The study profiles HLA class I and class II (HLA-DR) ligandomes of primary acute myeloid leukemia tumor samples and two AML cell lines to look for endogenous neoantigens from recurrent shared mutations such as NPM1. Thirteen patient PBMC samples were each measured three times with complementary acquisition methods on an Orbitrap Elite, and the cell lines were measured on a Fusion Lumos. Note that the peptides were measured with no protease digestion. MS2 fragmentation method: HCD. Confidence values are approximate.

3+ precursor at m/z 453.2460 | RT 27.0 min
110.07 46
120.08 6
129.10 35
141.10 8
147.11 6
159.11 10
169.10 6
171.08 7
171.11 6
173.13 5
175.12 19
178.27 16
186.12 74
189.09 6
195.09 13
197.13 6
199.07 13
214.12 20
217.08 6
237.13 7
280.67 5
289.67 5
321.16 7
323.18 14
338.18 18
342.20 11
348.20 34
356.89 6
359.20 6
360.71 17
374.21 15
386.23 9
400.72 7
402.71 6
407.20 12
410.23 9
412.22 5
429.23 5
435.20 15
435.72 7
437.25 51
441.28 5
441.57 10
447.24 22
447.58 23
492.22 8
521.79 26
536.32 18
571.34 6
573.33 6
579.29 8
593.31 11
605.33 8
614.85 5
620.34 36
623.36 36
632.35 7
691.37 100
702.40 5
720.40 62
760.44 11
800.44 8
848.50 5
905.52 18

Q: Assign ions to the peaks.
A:
y1: 175.12
y2: 338.18
y3: 437.25
y4: 536.32
y5: 623.36
y6: 720.40
y6++: 360.71
y7: 848.50
y8: 905.52
y9++: 521.79
y9+++: 348.20
y10++: 571.34
y11++: 614.85
y11+++: 410.23
b2: 217.08
y2-NH3: 321.16
y5-H2O: 605.33
y6-H2O: 702.40
b2-H2O: 199.07
b4-H2O: 435.20
b5-H2O: 492.22
b8-H2O++: 402.71
a2: 189.09
prec-H2O+++: 447.24
prec-NH3+++: 447.58
internal GK: 186.12
internal HG: 195.09
internal VH: 237.13
internal HGK: 323.18
imm H: 110.07

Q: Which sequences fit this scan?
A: ESVHGKPSVVYR
Reliability: 99%
Also possible: nothing close